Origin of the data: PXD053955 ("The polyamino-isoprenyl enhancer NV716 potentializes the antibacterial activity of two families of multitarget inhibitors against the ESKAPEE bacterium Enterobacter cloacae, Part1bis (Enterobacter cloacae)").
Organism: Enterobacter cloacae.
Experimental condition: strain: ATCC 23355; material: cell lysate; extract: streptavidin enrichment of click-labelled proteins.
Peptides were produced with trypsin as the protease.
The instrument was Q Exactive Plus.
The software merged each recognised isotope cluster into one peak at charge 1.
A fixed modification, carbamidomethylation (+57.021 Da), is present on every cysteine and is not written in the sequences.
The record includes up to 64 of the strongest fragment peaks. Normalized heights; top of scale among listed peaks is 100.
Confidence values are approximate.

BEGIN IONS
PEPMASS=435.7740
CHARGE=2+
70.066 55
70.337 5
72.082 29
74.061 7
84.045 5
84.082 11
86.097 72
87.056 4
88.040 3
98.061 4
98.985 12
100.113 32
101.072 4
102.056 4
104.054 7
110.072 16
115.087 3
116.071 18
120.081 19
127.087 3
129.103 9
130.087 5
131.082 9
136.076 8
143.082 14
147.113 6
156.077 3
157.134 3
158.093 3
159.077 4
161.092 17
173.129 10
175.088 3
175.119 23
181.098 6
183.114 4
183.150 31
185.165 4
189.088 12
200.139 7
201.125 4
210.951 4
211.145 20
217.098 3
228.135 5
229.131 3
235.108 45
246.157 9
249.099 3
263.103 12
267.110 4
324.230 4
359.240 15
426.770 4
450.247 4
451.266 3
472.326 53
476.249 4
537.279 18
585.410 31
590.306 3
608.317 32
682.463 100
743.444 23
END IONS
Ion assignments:
175.119	y1
246.157	y2
359.240	y3
472.326	y4
585.410	y5
682.463	y6
189.088	b2
158.093	y1-17
229.131	y2-17
161.092	a2
426.770	parent-18^2
183.150	int(PL-28)
211.145	int(PL)
324.230	int(PLL)
70.066	immonium P
74.061	immonium T
86.097	immonium L/I
Likeliest peptide: STPLLIAR - high, 99%
Modified residues: none
Elemental formula: C39H71N11O11
Monoisotopic mass: 869.5335 Da
Cleavages seen: 6 of 7
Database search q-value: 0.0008